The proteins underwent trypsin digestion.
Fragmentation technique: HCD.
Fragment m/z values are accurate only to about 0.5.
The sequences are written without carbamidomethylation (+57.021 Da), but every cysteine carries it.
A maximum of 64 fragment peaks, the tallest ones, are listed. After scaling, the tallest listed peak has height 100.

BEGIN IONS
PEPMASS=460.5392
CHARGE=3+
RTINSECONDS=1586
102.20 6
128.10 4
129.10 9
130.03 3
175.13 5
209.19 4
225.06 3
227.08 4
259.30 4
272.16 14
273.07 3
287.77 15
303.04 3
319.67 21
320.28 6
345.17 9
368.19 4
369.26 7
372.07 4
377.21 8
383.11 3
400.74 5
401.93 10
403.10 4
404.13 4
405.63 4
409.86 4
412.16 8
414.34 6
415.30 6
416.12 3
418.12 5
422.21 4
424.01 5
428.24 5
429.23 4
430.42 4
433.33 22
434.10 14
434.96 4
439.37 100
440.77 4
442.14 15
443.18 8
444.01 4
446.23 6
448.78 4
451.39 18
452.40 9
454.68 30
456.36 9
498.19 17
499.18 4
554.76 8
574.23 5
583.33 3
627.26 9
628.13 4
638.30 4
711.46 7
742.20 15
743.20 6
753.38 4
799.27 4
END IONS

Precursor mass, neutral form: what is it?
1378.596 Da, found by subtracting 1.00728 from the m/z and multiplying the difference by 3.

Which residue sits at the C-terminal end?
Arginine, i.e. R.

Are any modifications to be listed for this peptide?
Yep: oxidation on M8.

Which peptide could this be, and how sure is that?
RDPEEDGM[Oxidation]MKR (0.85); alternatively RDPEEDGMM[Oxidation]KR (0.15)

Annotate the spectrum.
129.10 (a1+); 175.13 (y1+); 272.16 (b2+); 303.04 (y2+); 319.67 (y5++); 369.26 (b3+); 377.21 (y6++); 442.14 (y7++); 454.68 (prec-H2O+++); 498.19 (b4+); 499.18 (b4+ isotope); 554.76 (y9++); 627.26 (b5+); 628.13 (b5+ isotope); 638.30 (y5+); 742.20 (b6+); 743.20 (b6+ isotope); 753.38 (y6+); 799.27 (b7+)

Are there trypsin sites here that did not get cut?
2 skipped, after R1 and K10.